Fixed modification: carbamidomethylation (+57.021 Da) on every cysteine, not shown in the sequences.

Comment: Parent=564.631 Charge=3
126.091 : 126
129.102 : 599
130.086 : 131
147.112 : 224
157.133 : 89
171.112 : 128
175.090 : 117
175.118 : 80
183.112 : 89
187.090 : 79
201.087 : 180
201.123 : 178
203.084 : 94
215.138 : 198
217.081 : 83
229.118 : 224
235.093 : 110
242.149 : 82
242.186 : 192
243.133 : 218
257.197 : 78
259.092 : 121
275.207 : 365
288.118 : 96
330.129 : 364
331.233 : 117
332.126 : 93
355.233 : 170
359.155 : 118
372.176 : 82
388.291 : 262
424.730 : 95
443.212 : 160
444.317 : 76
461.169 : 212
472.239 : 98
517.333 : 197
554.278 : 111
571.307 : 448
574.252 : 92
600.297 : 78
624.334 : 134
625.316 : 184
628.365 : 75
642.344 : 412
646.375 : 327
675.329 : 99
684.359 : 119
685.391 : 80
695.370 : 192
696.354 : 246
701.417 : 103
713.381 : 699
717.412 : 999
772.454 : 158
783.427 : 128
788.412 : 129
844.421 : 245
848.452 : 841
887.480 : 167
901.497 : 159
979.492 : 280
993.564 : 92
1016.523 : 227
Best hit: (+42.01)-KAITDAAMMAEELKK (secure, 99%)
PTMs: acetylation on the N-terminus; Elemental formula: C72H126N18O24S2; Calculated mass: 1690.8634 Da; Bonds covered: 13 of 14; Measured neutral mass: 1690.871 Da; Order taken from the database: T4-D5
Assigned peaks:
ion	m/z
y1-H2O	129.10
y1-NH3	130.09
y1	147.11
b1	171.11
internal AM-CO	175.09
internal AE	201.09
internal AM	203.08
internal IT	215.14
internal TD	217.08
b2	242.15
internal LK	242.19
internal EL	243.13
y2-H2O	257.20
internal EE	259.09
y2	275.21
internal TDA	288.12
internal AEE	330.13
internal MAE	332.13
b3	355.23
internal TDAA	359.16
internal EEL	372.18
y3	388.29
y7 2+	424.73
internal AEEL	443.21
internal MAEE	461.17
y4	517.33
b5-NH3	554.28
b5	571.31
b6-H2O	624.33
b6-NH3	625.32
y5-H2O	628.37
b6	642.34
y5	646.38
a7	685.39
b7-H2O	695.37
b7-NH3	696.35
b7	713.38
y6	717.41
b8	844.42
y7	848.45
y8	979.49

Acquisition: The origin of the sample is Homo sapiens. Sample details: clinical group: histologically normal; time: adult; material: heart; extract: SDS-PAGE gel protein fractionation; method: gel fractionation, LTQ Orbitrap Elite; fraction: 05. Proteins were digested with trypsin. For these spectra the fragmentation method was HCD.